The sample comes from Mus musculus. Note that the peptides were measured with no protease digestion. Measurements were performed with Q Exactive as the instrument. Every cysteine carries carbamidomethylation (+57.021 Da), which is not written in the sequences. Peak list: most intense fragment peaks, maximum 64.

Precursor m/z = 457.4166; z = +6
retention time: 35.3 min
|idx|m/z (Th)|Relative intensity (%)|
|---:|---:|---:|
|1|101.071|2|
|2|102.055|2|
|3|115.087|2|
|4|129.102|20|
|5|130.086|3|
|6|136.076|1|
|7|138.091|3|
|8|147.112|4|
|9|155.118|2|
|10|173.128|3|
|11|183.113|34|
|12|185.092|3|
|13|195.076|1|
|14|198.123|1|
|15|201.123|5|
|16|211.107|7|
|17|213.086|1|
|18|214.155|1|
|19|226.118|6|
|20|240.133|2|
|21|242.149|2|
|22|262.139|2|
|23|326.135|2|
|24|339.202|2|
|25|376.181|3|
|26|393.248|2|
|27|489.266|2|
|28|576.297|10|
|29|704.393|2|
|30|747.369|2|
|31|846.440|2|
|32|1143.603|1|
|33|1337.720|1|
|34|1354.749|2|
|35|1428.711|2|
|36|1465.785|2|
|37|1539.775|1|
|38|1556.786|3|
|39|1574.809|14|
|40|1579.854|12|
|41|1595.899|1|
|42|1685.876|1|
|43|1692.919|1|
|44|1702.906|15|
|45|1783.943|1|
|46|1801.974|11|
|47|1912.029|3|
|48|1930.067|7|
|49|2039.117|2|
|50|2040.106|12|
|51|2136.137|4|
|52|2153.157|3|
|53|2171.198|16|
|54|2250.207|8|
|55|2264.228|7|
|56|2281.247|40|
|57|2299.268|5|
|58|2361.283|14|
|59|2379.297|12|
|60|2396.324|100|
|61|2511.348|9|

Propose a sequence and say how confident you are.
EVDPQIQKVKSQEREQIKSLNDK (confidence 99%)

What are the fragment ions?
Imm-Q = 101.071, a1 = 102.055, y1-H2O = 129.102, y1-NH3 = 130.086, y1 = 147.112, internal DP-CO = 185.092, internal PQ-CO = 198.123, a2 = 201.123, b2-H2O = 211.107, internal DP = 213.086, internal QI-CO = 214.155, internal PQ = 226.118, internal QI = 242.149, y2 = 262.139, b3-H2O = 326.135, internal PQI = 339.202, y3 = 376.181, y4 = 489.266, y5 = 576.297, y6 = 704.393, y13-H2O = 1556.786, y13 = 1574.809, y14-NH3 = 1685.876, y14 = 1702.906, y15 = 1801.974, y16 = 1930.067, y17-H2O = 2040.106, y18 = 2171.198, y19-H2O = 2281.247, y19 = 2299.268, y20-NH3 = 2379.297, y20 = 2396.324, y21 = 2511.348

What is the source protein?
Keratin, type II cytoskeletal 1 (Krt1, P04104), residues 176 to 198.

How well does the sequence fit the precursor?
Taking 457.4167 as the calculated m/z, the error equals -0.1 ppm.

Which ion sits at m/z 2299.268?
You are looking at y19 at m/z 2299.268, which corresponds to the last 19 residues (QIQKVKSQEREQIKSLNDK), charge 1+.

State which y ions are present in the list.
y1, y2, y3, y4, y5, y6, y13, y14, y15, y16, y18, y19, y20 and y21.